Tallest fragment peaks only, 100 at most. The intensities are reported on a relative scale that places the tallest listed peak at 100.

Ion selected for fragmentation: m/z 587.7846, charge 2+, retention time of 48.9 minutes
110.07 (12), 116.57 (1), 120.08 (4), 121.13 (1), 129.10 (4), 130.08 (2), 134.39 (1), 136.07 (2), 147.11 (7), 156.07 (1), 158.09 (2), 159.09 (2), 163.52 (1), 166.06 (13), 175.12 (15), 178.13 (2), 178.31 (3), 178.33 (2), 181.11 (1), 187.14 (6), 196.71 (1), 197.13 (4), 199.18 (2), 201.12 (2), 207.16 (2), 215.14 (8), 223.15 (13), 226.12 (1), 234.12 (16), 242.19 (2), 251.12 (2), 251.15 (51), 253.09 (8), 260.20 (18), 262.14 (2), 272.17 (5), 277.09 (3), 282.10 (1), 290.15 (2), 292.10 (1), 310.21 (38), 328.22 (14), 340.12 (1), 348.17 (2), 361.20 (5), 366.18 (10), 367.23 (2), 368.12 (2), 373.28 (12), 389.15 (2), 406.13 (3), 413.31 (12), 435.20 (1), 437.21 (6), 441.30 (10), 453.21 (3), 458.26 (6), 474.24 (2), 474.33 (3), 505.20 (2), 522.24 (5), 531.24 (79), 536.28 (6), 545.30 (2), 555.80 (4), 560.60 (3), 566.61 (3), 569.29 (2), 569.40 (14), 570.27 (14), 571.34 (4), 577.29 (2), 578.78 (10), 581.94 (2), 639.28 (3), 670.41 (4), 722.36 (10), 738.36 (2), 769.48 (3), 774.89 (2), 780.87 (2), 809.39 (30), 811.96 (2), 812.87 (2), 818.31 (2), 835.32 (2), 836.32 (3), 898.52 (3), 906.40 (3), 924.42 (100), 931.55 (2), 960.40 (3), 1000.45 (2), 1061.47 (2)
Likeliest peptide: LHDSWVFDR
Est. probability: 0.99
Chemical formula: C54H75N15O15
Monoisotopic mass: 1173.5567 Da
Precursor error: -1.8 ppm
Explained intensity: 56%
Bonds covered: 8 of 8
Measured neutral mass: 1173.555 Da
Order not fixed by the main ion series: none
Annotation:
y7	924.42
y8++	531.24
b2	251.15
y6	809.39
y1	175.12
a2	223.15
immonium H	110.07
b3	366.18
precursor-H2O++	578.78
y5	722.36
int(HD)	253.09
y4	536.28
y3	437.21
y8-H2O++	522.24
immonium F	120.08
b4	453.21
b5	639.28
y7-H2O	906.40
y8	1061.47
immonium W	159.09
b6	738.36
int(DSW)	389.15
b8	1000.45
y1-NH3	158.09
b3-H2O	348.17
y2	290.15
b4-H2O	435.20
int(HDS)	340.12

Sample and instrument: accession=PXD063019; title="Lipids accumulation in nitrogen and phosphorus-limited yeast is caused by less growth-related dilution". Species in the dataset: Yarrowia lipolytica and Rhodotorula toruloides. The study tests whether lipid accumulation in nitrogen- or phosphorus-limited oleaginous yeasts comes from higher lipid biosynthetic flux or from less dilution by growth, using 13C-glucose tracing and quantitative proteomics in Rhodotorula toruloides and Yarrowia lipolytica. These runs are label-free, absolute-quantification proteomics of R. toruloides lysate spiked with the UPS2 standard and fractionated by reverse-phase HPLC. Sample conditions: strain: IFO0880; material: cells; method: label-free data-dependent acquisition, Orbitrap Fusion Lumos. Digested with trypsin. Tandem mass spectra were obtained by HCD.